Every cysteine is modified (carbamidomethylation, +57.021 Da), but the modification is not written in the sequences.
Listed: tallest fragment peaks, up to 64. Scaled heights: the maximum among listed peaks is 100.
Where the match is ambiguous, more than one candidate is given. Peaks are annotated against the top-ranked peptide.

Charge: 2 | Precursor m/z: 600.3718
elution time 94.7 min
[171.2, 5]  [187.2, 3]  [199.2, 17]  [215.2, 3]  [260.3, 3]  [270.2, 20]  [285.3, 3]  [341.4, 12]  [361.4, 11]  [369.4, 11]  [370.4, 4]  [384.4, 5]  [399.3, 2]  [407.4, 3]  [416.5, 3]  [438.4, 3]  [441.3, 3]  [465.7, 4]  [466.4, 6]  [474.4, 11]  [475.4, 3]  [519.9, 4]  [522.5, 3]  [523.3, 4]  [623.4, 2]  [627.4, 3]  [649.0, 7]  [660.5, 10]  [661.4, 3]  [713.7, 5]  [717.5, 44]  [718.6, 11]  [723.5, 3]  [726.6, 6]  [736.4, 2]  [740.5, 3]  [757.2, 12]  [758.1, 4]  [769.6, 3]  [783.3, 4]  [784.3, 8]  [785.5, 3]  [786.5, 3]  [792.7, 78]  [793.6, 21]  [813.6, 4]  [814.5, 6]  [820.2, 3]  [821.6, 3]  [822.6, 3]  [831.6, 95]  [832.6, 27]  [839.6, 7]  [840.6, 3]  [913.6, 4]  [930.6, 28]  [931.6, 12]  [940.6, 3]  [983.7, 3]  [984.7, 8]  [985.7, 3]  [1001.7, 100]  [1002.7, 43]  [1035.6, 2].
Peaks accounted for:
* 260.3 = y2 +IK
* 361.4 = y3 +T
* 474.4 = y4 +L
* 660.5 = y6 +SV
* 717.5 = y7 +G
* 831.6 = y8 +N
* 930.6 = y9 +V
* 1001.7 = y10 +A
* 199.2 = b2 +VV
* 270.2 = b3 +A
* 369.4 = b4 +V
* 627.4 = b7 +NGS
* 726.6 = b8 +V
* 839.6 = b9 +L
* 940.6 = b10 +T
* 813.6 = y8-H2O
* 814.5 = y8-NH3
* 913.6 = y9-NH3
* 983.7 = y10-H2O
* 984.7 = y10-NH3
* 466.4 = b5-NH3
* 523.3 = b6-NH3
* 821.6 = b9-H2O
* 1035.6 = b11-H2O
* 171.2 = a2
* 341.4 = a4
* 370.4 = b4 M+1
* 475.4 = y4 M+1
* 661.4 = y6 M+1
* 718.6 = y7 M+1
* 832.6 = y8 M+1
* 840.6 = b9 M+1
* 931.6 = y9 M+1
* 985.7 = y10-NH3 M+1
* 1002.7 = y10 M+1
Interpretation: VVAVNGSVLTIK
How sure: almost certain
Close rivals: none found
Precursor mass error: +0.4 ppm | Intensity explained: 73% | Cleavages seen: 9 of 11 | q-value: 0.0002 | Observed mass: 1198.729 Da | Order taken from the database: I11-K12

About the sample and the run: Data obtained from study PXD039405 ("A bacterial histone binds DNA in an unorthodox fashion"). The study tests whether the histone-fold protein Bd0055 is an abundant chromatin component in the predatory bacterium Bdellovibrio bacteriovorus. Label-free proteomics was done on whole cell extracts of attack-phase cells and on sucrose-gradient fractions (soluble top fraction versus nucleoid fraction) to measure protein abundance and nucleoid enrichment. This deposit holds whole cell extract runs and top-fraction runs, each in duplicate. Conditions of this sample: organism: Bdellovibrio bacteriovorus; material: cells; extract: sucrose gradient top fraction (soluble cytosolic proteins); method: LTQ Orbitrap Velos, CID, 120 min stepped gradient. Proteins were digested with trypsin. Fragmented by CID. Expect fragment mass errors of up to 0.5 m/z.